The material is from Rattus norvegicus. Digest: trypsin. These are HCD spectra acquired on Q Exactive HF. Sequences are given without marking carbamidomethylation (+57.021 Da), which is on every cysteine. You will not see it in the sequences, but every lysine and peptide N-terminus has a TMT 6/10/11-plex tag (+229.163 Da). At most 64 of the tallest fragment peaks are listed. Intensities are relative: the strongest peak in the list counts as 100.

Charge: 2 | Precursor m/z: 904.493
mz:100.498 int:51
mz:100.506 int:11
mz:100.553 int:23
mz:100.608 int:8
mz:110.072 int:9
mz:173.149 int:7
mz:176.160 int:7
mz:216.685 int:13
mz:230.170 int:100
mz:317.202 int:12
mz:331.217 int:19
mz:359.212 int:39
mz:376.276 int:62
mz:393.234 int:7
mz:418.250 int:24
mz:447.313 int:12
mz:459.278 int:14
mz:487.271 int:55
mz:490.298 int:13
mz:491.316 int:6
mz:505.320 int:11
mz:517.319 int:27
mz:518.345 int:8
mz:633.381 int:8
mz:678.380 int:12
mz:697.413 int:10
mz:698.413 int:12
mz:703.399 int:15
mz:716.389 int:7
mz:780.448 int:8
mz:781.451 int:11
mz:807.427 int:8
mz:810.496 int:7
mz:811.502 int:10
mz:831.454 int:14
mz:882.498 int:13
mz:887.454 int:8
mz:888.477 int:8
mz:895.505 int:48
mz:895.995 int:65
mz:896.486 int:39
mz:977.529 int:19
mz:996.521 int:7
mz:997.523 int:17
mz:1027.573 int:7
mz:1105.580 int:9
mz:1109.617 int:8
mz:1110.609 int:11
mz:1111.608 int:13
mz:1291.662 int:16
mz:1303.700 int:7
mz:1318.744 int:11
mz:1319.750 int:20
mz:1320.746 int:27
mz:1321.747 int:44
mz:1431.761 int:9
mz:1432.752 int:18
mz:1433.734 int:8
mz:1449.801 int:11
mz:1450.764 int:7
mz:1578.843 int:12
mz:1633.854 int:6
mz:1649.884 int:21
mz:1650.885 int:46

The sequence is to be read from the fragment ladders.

Precursor neutral mass is 1806.971 Da (m/z 904.493, charge state 2+).

The y ions, taken from the C-terminus, build up from water plus a proton (19.018):
y1 376.276: +357.258 = K(+229.16)
y2 447.313: +71.037 = A
y3 518.345: +71.032 = A
y4 678.380: +160.035 = C(+57.02)
y5 807.427: +129.047 = E
y7 977.529: +170.102 = a gap that may be A + V, or G + L/I (this step gives no order)
y8 1105.580: +128.051 = Q
y9 1291.662: +186.082 = W
How far from the last y ion to MH+? 516.32 = a gap that may be M + R, after taking off the terminal +229.16 (this step gives no order)

We read the b series from the N-terminus, starting from a proton (1.007):
b1 317.202: +316.195 = S with the terminal +229.16
b2 418.250: +101.048 = T
b3 517.319: +99.069 = V
b4 703.399: +186.080 = W
b5 831.454: +128.055 = Q
b6 888.477: +57.023 = G

From b 888.477, y 807.427 and the neutral mass: 113.08 = L/I

STVWQGLECAAK is the matched peptide, and its calculated mass is 1806.970 Da. Note that the steps do not separate L from I.

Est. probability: 99%
Fragment annotation:
230.170  cleaved tag
317.202  b1
376.276  y1
418.250  b2
447.313  y2
517.319  b3
518.345  y3
678.380  y4
703.399  b4
807.427  y5
831.454  b5
888.477  b6
977.529  y7
1105.580  y8
1291.662  y9